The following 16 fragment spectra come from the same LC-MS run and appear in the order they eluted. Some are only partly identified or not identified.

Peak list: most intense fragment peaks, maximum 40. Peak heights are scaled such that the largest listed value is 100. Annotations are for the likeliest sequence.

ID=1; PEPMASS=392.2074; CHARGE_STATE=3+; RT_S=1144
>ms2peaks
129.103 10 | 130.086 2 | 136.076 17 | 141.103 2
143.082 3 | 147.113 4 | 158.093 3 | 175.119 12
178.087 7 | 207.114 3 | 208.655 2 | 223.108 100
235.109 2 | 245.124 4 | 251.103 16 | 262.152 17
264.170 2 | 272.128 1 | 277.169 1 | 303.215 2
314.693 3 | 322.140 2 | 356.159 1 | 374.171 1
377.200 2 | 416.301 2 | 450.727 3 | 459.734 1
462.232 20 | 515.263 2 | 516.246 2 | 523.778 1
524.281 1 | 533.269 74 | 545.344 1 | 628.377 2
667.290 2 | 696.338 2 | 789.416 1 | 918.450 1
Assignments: {"158.093": "y1-NH3", "175.119": "y1", "264.170": "y4-H2O 2+", "303.215": "y2", "450.727": "y7-H2O 2+", "459.734": "y7 2+", "515.263": "y8-NH3 2+", "523.778": "y8 2+", "524.281": "y8 2+ isotope", "545.344": "y4", "789.416": "y6", "918.450": "y7"}
Ranked matches:
- QKQ[Deamidated]EDLEKR (confidence 0.85)
Mods: deamidation on Q3 | Cleavages seen: 6 of 8 | Neutral mass: 1173.600 Da

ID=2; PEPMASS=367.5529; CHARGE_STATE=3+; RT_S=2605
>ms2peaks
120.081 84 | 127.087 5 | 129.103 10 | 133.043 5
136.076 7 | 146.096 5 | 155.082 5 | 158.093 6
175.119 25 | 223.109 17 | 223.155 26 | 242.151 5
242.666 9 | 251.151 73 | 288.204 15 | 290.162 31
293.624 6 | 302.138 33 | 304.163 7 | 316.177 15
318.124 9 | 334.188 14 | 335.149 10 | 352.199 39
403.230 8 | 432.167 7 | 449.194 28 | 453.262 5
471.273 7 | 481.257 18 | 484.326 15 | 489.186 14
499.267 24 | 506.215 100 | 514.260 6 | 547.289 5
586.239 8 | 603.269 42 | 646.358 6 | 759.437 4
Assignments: {"158.093": "y1-NH3", "175.119": "y1", "304.163": "y2", "547.289": "y4", "646.358": "y5", "759.437": "y6"}
Ranked matches:
- VLQIVKDER picked at isotope +1 (confidence 0.75)
- KLINTQDLR (confidence 0.05)
The fragments do not clearly separate these candidates.
Neutral mass: 1099.637 Da (M+1 peak)

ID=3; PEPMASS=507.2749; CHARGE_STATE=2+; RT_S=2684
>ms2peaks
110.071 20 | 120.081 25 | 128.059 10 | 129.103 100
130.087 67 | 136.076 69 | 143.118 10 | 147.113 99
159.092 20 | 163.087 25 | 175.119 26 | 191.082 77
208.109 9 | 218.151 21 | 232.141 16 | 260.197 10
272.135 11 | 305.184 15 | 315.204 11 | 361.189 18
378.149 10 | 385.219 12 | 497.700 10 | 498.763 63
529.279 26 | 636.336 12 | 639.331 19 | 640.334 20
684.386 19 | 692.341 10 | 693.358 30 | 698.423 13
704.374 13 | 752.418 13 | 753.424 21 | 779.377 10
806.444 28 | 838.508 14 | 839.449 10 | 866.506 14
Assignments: {"120.081": "imm. F", "129.103": "y1-H2O", "130.087": "y1-NH3", "136.076": "imm. Y", "147.113": "y1", "385.219": "b3", "498.763": "precursor-NH3 2+", "704.374": "b6"}
Ranked matches:
- RLN[Deamidated]TFAYK (confidence 0.50)
Neutral mass: 1012.535 Da

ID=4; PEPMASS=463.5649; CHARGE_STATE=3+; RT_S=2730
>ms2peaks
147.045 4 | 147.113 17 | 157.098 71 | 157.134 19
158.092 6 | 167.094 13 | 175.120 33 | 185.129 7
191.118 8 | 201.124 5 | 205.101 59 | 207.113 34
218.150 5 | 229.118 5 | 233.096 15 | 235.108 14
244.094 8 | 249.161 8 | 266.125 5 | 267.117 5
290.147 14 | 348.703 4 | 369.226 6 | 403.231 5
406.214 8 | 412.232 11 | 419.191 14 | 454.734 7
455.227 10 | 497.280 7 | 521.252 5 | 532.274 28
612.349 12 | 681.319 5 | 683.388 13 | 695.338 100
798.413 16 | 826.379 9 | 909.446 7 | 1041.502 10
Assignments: {"147.113": "y1", "201.124": "y2-NH3", "207.113": "a2", "218.150": "y2", "235.108": "b2", "412.232": "y3", "454.734": "y8-H2O 2+", "455.227": "y8-NH3 2+", "521.252": "y9 2+", "612.349": "y5", "683.388": "y6", "798.413": "y7", "909.446": "y8-NH3", "1041.502": "y9"}
Ranked matches:
- YALDQDASLH[Carbamidomethyl]AK (confidence 0.90)
Mods: carbamidomethylation on H10 | Cleavages seen: 8 of 11 | Neutral mass: 1387.673 Da

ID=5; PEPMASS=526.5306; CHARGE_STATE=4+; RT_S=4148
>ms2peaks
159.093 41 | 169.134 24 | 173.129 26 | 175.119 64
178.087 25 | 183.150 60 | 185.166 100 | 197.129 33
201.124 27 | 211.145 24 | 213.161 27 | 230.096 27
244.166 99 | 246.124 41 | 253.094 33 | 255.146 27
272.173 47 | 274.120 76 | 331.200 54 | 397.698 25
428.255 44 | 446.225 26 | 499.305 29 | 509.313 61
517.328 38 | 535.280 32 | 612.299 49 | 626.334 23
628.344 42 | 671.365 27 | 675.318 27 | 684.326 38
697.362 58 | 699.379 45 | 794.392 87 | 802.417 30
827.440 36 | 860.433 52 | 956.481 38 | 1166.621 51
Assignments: {"159.093": "imm. W", "173.129": "a2", "175.119": "y1", "201.124": "b2", "255.146": "y2-NH3", "272.173": "y2", "499.305": "y4", "628.344": "y5", "699.379": "y6", "794.392": "b14-NH3 2+", "802.417": "y14 2+", "827.440": "y7", "956.481": "y8", "1166.621": "y10"}
Ranked matches:
- ISWIHN[Deamidated]GKPIEQAELNPR (confidence 0.90)
Mods: deamidation on N6 | Cleavages seen: 10 of 17 | Neutral mass: 2102.093 Da

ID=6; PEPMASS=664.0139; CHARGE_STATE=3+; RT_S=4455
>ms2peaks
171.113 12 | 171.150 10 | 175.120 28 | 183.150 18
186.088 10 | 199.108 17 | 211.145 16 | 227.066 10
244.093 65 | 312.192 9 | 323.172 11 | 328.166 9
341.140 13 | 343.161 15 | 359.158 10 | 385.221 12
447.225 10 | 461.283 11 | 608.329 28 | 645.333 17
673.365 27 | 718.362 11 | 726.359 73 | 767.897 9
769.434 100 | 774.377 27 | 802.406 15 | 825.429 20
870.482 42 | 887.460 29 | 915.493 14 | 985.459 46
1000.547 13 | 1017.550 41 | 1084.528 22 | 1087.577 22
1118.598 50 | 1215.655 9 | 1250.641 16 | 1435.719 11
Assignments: {"175.120": "y1", "323.172": "b4-H2O", "461.283": "y4", "673.365": "y6", "802.406": "y7", "825.429": "y15 2+", "915.493": "y8"}
Ranked matches:
- [Delta:H(2)C(2)]-VGGTVSGQYSLIEPDGTKR (confidence 0.35)
Neutral mass: 1989.020 Da

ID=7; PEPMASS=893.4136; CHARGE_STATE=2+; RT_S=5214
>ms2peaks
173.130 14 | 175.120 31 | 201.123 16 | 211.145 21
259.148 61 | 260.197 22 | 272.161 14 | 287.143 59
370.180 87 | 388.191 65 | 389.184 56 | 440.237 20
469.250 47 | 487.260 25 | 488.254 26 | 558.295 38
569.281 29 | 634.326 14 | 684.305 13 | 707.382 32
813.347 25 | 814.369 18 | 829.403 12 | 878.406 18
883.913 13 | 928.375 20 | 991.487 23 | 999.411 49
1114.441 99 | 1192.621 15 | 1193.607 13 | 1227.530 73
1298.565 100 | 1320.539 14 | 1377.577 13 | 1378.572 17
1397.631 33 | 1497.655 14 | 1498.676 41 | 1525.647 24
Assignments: {"173.130": "int(TV-CO)", "175.120": "y1", "201.123": "int(TV)", "272.161": "int(TVA)", "389.184": "b3", "440.237": "y3", "488.254": "b4", "569.281": "y4", "684.305": "y5", "813.347": "y6", "928.375": "y7", "999.411": "y8", "1114.441": "y9", "1227.530": "y10", "1298.565": "y11", "1397.631": "y12", "1498.676": "y13"}
Ranked matches:
- [Carbamyl]-IMTVAIDADEDEHQR (confidence 0.80)
Neutral mass: 1784.813 Da

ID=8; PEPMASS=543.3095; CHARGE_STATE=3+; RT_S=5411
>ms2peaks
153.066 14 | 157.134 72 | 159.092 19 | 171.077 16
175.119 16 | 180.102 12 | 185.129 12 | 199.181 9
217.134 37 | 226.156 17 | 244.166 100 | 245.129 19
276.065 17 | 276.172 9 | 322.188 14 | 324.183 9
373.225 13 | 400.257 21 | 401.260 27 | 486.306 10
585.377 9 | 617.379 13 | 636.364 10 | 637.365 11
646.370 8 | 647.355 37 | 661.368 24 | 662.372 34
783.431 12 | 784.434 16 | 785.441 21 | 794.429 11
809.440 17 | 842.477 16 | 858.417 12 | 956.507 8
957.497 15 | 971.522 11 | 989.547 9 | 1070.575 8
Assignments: {"157.134": "a2", "180.102": "y3 2+", "185.129": "b2", "226.156": "y2-H2O", "244.166": "y2", "373.225": "int(PFK)", "486.306": "int(IPFK)", "585.377": "int(PFKIV)", "858.417": "y8", "957.497": "y9", "1070.575": "y10"}
Ranked matches:
- AIPFKIVAEADIDPK picked at isotope +1 (confidence 0.80)
Neutral mass: 1626.907 Da (M+1 peak)

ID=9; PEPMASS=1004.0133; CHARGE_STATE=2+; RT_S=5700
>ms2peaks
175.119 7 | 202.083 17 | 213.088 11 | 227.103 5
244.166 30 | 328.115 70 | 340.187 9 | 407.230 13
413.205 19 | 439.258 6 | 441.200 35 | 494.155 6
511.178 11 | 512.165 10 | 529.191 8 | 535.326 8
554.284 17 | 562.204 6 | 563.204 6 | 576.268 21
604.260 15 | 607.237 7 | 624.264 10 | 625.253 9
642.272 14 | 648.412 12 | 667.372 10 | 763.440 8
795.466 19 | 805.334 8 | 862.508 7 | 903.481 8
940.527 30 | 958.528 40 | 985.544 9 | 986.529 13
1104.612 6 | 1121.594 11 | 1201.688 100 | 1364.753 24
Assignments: {"202.083": "b2", "213.088": "int(PD)", "227.103": "int(PE)", "244.166": "y2", "328.115": "int(PDD)", "340.187": "int(PEL)", "407.230": "y3", "439.258": "int(PELV)", "441.200": "int(PDDL)", "511.178": "b5-H2O", "512.165": "b5-NH3", "529.191": "b5", "535.326": "y4", "554.284": "int(PELVD)", "604.260": "int(PDDLY)", "624.264": "b6-H2O", "625.253": "b6-NH3", "642.272": "b6", "648.412": "y5", "667.372": "int(PELVDL)", "763.440": "y6", "805.334": "b7", "862.508": "y7", "1201.688": "y10", "1364.753": "y11"}
Ranked matches:
- SNPDDLYPELVDLKYPK picked at isotope +1 (confidence 0.99)
Mods: none | Cleavages seen: 10 of 16 | Neutral mass: 2006.012 Da (M+1 peak)

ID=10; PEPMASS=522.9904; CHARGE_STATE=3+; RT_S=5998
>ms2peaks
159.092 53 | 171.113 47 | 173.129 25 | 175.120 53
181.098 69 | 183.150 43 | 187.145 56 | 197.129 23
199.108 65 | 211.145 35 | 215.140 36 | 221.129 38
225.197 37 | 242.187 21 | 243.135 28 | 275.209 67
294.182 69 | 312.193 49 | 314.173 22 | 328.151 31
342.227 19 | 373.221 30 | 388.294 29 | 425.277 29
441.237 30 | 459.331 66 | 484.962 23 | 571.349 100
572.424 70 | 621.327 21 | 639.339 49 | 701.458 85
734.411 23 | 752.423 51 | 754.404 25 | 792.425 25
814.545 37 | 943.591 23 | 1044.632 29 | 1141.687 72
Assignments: {"171.113": "int(PT-CO)", "181.098": "int(PT-H2O)", "183.150": "a2", "187.145": "int(TL-CO)", "197.129": "int(TL-H2O)", "199.108": "int(PT)", "211.145": "b2", "215.140": "int(TL)", "242.187": "int(IK)", "243.135": "int(EI)", "275.209": "y2", "294.182": "b3-H2O", "312.193": "b3", "314.173": "int(ELA)", "328.151": "int(PTE)", "342.227": "y6-H2O 2+", "388.294": "y3", "425.277": "b4", "441.237": "int(LPTE)", "459.331": "y4", "484.962": "y13 3+", "571.349": "y10 2+", "639.339": "int(PTLPTE)", "701.458": "y6", "734.411": "b7-H2O", "752.423": "b7", "814.545": "y7", "943.591": "y8", "1044.632": "y9", "1141.687": "y10"}
Ranked matches:
- LPTLPTEIELAIKK picked at isotope +1 (confidence 0.98)
Mods: none | Cleavages seen: 11 of 13 | Neutral mass: 1565.949 Da (M+1 peak)

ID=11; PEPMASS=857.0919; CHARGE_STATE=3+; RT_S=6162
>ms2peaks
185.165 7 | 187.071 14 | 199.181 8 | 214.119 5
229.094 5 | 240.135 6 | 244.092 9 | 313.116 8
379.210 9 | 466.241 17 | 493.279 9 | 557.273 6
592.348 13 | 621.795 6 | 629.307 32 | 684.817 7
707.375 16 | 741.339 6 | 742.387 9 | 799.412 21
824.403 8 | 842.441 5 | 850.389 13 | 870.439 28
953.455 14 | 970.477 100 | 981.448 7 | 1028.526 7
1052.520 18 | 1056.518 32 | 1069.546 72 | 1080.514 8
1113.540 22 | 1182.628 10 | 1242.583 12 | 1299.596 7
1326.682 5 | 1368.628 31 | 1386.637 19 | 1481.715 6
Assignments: {"187.071": "int(GE)", "199.181": "a2", "214.119": "int(VN)", "229.094": "int(NGG)", "244.092": "int(GEG)", "379.210": "y3", "466.241": "y4", "493.279": "b4", "557.273": "b9 2+", "592.348": "b5", "621.795": "b10 2+", "629.307": "y5", "684.817": "b12-H2O 2+", "707.375": "b6", "742.387": "y6", "799.412": "y7", "842.441": "a7", "870.439": "b7", "953.455": "y9-NH3", "970.477": "y9", "1028.526": "a8", "1052.520": "y10-NH3", "1056.518": "b8", "1069.546": "y10", "1113.540": "b9", "1182.628": "y11", "1242.583": "b10", "1299.596": "b11", "1326.682": "y13", "1368.628": "b12-H2O", "1386.637": "b12", "1481.715": "b13-H2O"}
Ranked matches:
- LIEHVDYWGEGSIVNGGLYSGFR picked at isotope +1 (confidence 0.99)
Mods: none | Cleavages seen: 16 of 22 | Neutral mass: 2568.254 Da (M+1 peak)

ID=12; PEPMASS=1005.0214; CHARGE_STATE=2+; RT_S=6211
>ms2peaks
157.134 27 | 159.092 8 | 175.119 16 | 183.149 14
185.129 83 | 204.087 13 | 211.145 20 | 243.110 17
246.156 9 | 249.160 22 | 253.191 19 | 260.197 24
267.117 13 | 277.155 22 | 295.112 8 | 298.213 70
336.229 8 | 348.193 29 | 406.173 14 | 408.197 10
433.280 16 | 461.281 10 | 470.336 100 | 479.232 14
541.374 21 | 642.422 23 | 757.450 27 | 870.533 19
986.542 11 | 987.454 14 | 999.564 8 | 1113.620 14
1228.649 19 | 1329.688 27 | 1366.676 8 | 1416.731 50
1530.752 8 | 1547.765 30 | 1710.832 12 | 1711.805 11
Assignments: {"260.197": "y2"}
Ranked matches:
- NFHSFYQLLSSNNPVLK picked at isotope +1 (confidence 0.35)
- GSLTVSDSLC[Carbamidomethyl]AGKMSRLAR (confidence 0.20)
The fragments do not clearly separate these candidates.
Neutral mass: 2008.028 Da (M+1 peak)

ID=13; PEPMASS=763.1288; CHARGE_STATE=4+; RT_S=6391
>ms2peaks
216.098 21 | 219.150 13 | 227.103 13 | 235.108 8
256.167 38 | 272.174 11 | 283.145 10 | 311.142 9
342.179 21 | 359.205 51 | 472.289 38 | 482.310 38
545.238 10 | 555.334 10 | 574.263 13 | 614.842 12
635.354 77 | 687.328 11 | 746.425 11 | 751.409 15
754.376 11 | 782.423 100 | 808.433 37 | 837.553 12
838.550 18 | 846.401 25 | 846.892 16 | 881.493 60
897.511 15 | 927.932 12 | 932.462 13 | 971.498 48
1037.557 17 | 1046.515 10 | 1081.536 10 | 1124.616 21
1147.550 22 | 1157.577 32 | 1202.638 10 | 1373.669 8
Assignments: {"216.098": "int(NT)", "227.103": "int(PE)", "235.108": "int(AY)", "256.167": "int(GVV)", "283.145": "int(FY-CO)", "311.142": "int(FY)", "342.179": "y3-NH3", "359.205": "y3", "472.289": "y4", "545.238": "int(PEFGN)", "635.354": "y5", "687.328": "b11 2+", "782.423": "y6", "846.401": "b14 2+", "881.493": "y7", "927.932": "b15 2+", "932.462": "b7", "1046.515": "b8", "1124.616": "y10", "1147.550": "b9", "1373.669": "b11"}
Ranked matches:
- [Acetyl]-KYHLNAYNTPEFGNYASGVVFYLPSR (confidence 0.30)
Neutral mass: 3048.486 Da

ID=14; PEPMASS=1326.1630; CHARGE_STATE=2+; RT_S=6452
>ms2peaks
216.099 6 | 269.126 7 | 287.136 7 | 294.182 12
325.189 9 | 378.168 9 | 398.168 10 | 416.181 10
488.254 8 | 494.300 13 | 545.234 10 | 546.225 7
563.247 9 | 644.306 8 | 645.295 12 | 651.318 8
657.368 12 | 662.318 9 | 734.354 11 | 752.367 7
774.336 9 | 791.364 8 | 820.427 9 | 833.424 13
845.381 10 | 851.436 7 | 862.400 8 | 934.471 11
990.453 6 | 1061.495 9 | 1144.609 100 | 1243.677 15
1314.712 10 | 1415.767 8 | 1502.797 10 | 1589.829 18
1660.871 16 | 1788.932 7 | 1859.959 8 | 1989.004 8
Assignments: {"216.099": "int(NT)", "269.126": "b3-H2O", "287.136": "b3", "294.182": "y2", "325.189": "int(PLN)", "378.168": "int(TEF)", "398.168": "b4-H2O", "416.181": "b4", "488.254": "int(PLNY)", "494.300": "y4", "545.234": "b5-H2O", "546.225": "b5-NH3", "563.247": "b5", "644.306": "b6-H2O", "645.295": "b6-NH3", "651.318": "int(PLNYY)", "657.368": "y5", "662.318": "b6", "752.367": "int(PLNYYT)", "774.336": "b7-NH3", "791.364": "b7", "820.427": "y6", "862.400": "b8", "934.471": "y7", "990.453": "b9", "1061.495": "b10", "1144.609": "y9", "1243.677": "y10", "1314.712": "y11", "1415.767": "y12", "1502.797": "y13", "1589.829": "y14", "1660.871": "y15", "1788.932": "y16", "1859.959": "y17", "1989.004": "y18"}
Ranked matches:
- ANTEFVEAQASSTAVPLNYYTVFK picked at isotope +1 (confidence 0.99)
Mods: none | Cleavages seen: 18 of 23 | Neutral mass: 2650.311 Da (M+1 peak)

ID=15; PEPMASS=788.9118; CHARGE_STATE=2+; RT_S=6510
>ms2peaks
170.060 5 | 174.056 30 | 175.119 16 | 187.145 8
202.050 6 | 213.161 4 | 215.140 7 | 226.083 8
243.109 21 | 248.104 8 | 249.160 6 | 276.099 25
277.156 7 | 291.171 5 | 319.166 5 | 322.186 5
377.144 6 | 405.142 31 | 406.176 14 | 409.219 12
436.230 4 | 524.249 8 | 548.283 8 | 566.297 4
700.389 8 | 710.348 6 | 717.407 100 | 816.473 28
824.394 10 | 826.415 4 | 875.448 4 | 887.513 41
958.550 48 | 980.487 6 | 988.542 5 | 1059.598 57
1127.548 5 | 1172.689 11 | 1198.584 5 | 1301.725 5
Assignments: {"175.119": "y1", "187.145": "int(LT-CO)", "215.140": "int(LT)", "248.104": "a2", "276.099": "b2", "322.186": "y2", "377.144": "a3", "405.142": "b3", "436.230": "y3", "717.407": "y6", "816.473": "y7", "887.513": "y8", "958.550": "y9", "1059.598": "y10", "1172.689": "y11", "1301.725": "y12"}
Ranked matches:
- GW[Dioxidation]ELTAAVPLANFR (confidence 0.90)
Mods: dioxidation on W2 | Cleavages seen: 10 of 13 | Neutral mass: 1575.809 Da

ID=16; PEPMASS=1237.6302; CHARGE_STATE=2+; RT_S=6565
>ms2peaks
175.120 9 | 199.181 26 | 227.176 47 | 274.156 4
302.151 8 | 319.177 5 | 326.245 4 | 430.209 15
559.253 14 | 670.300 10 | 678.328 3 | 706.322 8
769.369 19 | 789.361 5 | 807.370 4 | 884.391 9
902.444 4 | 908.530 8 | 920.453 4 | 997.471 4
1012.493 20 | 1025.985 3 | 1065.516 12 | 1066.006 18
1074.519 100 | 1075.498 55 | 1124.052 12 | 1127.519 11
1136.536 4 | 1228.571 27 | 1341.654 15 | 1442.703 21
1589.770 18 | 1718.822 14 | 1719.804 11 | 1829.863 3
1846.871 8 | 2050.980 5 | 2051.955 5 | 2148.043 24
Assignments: {"175.120": "y1", "199.181": "a2", "227.176": "b2", "302.151": "int(PGF)", "326.245": "b3", "430.209": "int(PGFQ)", "559.253": "int(PGFQE)", "670.300": "y5", "706.322": "int(PGFQEF)", "769.369": "y6", "884.391": "y7", "997.471": "y16 2+", "1012.493": "y8", "1025.985": "y17 2+", "1065.516": "y18-H2O 2+", "1066.006": "y18-NH3 2+", "1074.519": "y18 2+", "1124.052": "y19 2+", "1127.519": "y9", "1228.571": "y10", "1341.654": "y11", "1442.703": "y12", "1589.770": "y13", "1718.822": "y14", "1846.871": "y15"}
Ranked matches:
- LLVPGFQEFTLTDKDVSC[Carbamidomethyl]TFR picked at isotope +1 (confidence 0.99)
Mods: carbamidomethylation on C18 | Cleavages seen: 16 of 20 | Neutral mass: 2473.246 Da (M+1 peak)

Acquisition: The sample originates from Bombyx mori. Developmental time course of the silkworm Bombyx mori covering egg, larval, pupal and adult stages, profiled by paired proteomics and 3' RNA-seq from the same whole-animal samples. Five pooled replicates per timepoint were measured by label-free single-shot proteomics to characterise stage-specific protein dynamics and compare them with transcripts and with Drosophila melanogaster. The sample: material: whole animal; time: pupa, day 3 post-pupation; stage: pupa. Digestion of the proteins employed trypsin. Instrument used: Orbitrap Exploris 480. Fragmentation used: HCD.